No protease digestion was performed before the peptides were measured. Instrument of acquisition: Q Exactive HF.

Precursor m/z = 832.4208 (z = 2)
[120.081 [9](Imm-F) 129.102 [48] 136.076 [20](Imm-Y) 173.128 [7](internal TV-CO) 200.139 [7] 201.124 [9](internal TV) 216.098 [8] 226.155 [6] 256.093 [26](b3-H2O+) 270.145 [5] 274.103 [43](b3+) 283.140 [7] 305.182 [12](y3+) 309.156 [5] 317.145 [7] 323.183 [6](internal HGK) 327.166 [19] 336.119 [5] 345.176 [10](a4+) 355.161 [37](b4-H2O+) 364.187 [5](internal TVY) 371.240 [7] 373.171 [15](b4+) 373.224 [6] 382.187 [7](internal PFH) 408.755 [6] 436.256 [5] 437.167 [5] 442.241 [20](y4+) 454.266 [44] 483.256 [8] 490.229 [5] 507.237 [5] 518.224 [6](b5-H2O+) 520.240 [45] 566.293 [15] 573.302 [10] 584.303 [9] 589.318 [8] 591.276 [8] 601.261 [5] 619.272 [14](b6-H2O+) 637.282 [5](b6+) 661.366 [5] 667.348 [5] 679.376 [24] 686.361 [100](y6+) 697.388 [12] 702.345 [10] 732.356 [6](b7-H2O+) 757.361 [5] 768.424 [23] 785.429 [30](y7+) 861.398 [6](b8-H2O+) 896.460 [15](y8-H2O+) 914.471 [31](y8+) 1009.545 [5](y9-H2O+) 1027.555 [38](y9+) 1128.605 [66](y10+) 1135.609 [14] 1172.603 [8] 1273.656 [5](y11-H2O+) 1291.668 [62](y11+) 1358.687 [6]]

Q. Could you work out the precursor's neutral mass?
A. Subtract 1.00728 from the m/z and multiply the result by 2: 1662.827 Da.

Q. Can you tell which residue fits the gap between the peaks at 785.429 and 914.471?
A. Gap: 129.042 | Match: glutamate (E) | Residue mass: 129.043

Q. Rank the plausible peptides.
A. GDTVYTIEVPFHGKT (prob. 0.99)